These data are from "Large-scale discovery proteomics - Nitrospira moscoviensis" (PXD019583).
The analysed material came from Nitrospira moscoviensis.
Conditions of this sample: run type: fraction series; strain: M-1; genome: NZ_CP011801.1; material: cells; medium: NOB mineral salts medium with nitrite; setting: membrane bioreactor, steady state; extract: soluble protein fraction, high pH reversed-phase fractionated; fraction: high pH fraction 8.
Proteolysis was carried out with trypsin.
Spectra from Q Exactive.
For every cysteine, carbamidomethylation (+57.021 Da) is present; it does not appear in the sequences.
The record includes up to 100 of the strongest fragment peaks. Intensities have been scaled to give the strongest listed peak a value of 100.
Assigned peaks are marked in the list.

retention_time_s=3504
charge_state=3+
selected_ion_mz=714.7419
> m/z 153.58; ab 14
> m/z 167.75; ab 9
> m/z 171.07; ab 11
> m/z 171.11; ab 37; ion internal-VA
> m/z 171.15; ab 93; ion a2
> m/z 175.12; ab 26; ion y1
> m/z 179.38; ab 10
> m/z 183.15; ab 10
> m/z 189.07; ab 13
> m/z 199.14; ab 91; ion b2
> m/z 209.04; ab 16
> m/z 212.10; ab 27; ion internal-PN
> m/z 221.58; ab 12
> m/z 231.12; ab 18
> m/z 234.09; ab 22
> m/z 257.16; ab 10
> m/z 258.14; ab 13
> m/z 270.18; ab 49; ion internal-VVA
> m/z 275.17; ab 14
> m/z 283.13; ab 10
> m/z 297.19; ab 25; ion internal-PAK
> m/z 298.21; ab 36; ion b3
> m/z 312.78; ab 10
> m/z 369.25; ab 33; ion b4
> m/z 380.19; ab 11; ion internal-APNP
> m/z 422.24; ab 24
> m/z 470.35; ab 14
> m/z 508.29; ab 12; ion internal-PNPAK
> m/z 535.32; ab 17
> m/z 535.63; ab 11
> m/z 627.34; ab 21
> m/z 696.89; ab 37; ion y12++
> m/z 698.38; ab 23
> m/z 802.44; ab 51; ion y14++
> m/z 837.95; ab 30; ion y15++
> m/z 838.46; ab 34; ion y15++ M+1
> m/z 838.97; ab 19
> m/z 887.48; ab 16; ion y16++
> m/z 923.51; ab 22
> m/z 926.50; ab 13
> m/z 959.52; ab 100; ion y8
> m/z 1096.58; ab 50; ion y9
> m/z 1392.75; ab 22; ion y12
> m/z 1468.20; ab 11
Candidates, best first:
* VVVAVAPNPAKHPLFNLAER (0.90)
Modified residues: none | Error: -3.3 ppm | Cleavages seen: 9 of 19 | Protein: Phosphopantetheine adenylyltransferase (coaD, A0A0K2GC93) | Location: 31-50 | Organism: Nitrospira moscoviensis